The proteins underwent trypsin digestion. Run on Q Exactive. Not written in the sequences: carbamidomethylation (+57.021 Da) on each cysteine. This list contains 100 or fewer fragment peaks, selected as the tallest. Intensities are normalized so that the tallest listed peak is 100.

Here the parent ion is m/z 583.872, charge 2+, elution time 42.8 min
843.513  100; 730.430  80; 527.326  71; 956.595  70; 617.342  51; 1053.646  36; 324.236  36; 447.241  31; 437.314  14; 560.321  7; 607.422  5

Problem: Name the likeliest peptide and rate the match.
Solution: IPLILGIWGGK - 0.99

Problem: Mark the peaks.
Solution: 843.513 y8, 730.430 y7, 527.326 y10++, 956.595 y9, 617.342 y6, 1053.646 y10, 447.241 y4, 437.314 b4, 560.321 y5, 607.422 b6

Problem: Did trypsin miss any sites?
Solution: No site was missed.